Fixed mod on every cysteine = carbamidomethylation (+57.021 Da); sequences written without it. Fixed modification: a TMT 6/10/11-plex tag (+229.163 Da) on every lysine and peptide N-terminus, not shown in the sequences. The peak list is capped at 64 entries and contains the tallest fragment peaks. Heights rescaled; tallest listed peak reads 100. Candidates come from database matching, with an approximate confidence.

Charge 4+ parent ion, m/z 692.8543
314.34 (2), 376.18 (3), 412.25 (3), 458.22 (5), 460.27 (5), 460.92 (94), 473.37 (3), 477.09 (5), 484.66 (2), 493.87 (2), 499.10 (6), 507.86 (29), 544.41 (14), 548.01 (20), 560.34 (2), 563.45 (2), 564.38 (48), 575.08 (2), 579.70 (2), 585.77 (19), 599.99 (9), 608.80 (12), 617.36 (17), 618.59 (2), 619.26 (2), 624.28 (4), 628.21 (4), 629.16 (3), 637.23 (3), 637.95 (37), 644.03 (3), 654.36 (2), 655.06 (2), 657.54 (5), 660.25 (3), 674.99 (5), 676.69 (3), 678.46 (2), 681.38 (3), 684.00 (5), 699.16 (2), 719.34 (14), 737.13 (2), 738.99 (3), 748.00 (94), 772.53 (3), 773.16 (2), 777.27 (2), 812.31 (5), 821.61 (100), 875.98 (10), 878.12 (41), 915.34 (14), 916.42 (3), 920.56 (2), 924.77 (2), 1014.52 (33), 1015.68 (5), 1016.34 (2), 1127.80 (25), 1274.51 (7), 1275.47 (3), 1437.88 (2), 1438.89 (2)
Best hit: GVLEGDDVLFYDES(+79.97)PPPRPK (confidence 99%)
Modifications: phosphorylation on S14; Elemental formula: C117[13C]8H193N26[15N]2O40P; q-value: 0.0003; Organism: Homo sapiens; Neutral mass: 2767.388 Da; Order not fixed by the main ion series: G1-E4, G5-D7, P16-R18
Annotated peaks:
mz,ion
376.18,y(1)
412.25,y(5) 2+
460.92,y(6) 2+
473.37,y(2)
507.86,b(8) 2+
544.41,y(7) 2+
548.01,y(11) 3+
564.38,b(9) 2+
585.77,y(12) 3+
608.80,y(8) 2+
617.36,y(9)-H3PO4 2+
628.21,b(4)
637.95,b(10) 2+
719.34,b(11) 2+
748.00,y(10) 2+
812.31,y(11)-H2O 2+
821.61,y(11) 2+
875.98,b(14)-H3PO4 2+
878.12,y(12) 2+
915.34,b(7)
916.42,b(7) isotope
1014.52,b(8)
1015.68,b(8) isotope
1127.80,b(9)
1274.51,b(10)
1275.47,b(10) isotope

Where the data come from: The sample material stems from Homo sapiens. Sample details: strain: HEK293T; material: cells; extract: phosphopeptide enrichment (Fe-NTA); fraction: 5. Peptides were generated by digestion with trypsin. MS/MS on Orbitrap Fusion Lumos, fragmentation by CID. Fragment tolerance: 0.5 m/z.